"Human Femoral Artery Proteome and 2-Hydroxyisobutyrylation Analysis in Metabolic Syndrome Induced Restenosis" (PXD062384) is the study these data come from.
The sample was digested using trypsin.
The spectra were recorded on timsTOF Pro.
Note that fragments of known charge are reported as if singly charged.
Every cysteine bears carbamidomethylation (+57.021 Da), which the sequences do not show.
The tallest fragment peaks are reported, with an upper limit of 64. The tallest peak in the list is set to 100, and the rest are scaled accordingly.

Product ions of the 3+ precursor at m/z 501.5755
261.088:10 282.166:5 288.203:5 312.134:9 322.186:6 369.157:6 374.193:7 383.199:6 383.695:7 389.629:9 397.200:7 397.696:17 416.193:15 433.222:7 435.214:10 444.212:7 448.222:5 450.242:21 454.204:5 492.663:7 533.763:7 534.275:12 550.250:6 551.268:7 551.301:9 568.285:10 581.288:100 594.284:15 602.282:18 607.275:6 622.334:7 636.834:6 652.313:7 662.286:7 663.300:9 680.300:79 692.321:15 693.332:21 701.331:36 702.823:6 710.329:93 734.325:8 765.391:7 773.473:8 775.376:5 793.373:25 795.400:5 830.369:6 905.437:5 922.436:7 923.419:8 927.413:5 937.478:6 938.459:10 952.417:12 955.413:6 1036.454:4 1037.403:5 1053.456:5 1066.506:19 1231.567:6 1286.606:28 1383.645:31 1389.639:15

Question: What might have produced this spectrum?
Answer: TPTHEGGLEMQFR, probability 99%

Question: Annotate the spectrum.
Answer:
int EM	261.09
y2	322.19
b8^2	397.20
y3-NH3	433.22
y3	450.24
y9^2	533.76
y4	581.29
y10^2	602.28
b7-H2O	662.29
b7	680.30
y5-H2O	692.32
y12^2	701.33
y5	710.33
a8	765.39
b8-H2O	775.38
b8	793.37
b9	922.44
b10	1053.46
y9	1066.51
y11-H2O	1286.61
y12-H2O	1383.65

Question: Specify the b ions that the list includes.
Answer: b7, b8, b9 and b10.